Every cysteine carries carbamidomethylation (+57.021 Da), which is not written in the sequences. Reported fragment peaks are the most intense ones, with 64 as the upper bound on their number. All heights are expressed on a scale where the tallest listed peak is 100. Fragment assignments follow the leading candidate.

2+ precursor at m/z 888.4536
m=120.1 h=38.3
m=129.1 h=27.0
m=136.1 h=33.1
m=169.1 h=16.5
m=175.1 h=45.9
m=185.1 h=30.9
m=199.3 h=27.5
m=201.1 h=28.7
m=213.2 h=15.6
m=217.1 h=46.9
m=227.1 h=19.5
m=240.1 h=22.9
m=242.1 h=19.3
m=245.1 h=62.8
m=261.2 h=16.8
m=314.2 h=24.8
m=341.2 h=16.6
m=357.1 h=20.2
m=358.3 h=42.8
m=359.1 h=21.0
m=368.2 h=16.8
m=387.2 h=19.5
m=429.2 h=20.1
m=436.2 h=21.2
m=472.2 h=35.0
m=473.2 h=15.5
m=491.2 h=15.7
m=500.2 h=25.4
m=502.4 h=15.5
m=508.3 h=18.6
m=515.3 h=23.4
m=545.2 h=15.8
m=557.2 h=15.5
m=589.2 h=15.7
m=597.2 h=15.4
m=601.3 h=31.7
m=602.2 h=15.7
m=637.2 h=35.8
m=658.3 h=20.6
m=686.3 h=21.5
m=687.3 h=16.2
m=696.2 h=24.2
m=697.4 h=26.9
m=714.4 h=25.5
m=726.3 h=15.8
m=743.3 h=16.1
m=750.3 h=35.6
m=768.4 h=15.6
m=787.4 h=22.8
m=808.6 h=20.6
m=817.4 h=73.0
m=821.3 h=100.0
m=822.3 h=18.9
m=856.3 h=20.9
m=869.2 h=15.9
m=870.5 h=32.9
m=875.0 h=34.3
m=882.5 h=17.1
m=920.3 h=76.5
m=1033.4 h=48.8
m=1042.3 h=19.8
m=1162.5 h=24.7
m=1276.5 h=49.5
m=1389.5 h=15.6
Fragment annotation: 175.1 y1, 637.2 y4, 750.3 y5, 821.3 y6, 920.3 y7, 1033.4 y8, 1162.5 y9, 1276.5 y10, 1389.5 y11, 817.4 y13²⁺, 240.1 b3, 387.2 b4, 500.2 b5, 743.3 b7, 856.3 b8, 597.2 b6-NH3, 726.3 b7-NH3, 472.2 a5, 508.3 y8-H2O²⁺ or y3, 120.1 Imm-F, 822.3 y6+i
Best match: AAPFLNELVAIEW[+31.9898]DR
ID confidence: probable
Alternative assignments: none close
Formula: C81H122N20O25
Calculated mass: 1774.8890 Da
Precursor mass error: +2.1 ppm
Matched intensity: 43%
Bond coverage: 11 of 14
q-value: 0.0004
Order taken from the database: E12-D14

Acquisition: The sample was taken from Salmonella phage SPN3US. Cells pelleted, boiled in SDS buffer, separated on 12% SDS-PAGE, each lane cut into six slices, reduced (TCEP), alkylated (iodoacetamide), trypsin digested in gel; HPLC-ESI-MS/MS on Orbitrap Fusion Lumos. Sample conditions: material: cells; medium: M9CA medium with glucose. Proteolysis: trypsin. MS/MS acquired on Orbitrap Fusion Lumos. MS2 resolution: low (0.5 m/z tolerance).